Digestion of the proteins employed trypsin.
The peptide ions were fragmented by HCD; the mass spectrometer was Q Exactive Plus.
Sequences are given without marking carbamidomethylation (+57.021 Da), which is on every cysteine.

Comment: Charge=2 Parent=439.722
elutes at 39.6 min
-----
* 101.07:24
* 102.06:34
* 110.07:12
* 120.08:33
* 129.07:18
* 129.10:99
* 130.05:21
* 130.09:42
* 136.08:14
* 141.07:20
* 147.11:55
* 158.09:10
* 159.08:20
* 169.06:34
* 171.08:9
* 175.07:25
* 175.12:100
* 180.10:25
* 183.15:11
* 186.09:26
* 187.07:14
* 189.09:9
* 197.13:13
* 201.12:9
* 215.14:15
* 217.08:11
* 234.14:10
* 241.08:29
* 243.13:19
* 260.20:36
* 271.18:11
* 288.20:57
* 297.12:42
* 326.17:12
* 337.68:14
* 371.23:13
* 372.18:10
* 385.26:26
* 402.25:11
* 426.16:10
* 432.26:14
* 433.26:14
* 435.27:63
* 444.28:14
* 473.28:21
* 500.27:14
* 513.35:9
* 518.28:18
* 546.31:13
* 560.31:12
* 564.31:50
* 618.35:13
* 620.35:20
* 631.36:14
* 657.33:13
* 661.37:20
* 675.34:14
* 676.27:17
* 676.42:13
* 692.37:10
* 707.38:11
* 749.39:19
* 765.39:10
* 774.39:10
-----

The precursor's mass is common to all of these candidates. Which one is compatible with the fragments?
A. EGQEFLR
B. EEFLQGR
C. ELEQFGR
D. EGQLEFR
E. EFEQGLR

Selected: A, EGQEFLR.

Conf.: very strong
Fragment ions:
Q immonium 101.07
a1 102.06
F immonium 120.08
y1-17 158.09
a2 159.08
b2-18 169.06
y1 175.12
b2 187.07
y2-17 271.18
y2 288.20
b3-18 297.12
y5-18^2 337.68
b4-18 426.16
y3 435.27
y4-18 546.31
y4 564.31
y5-17 675.34
y5 692.37
y6 749.39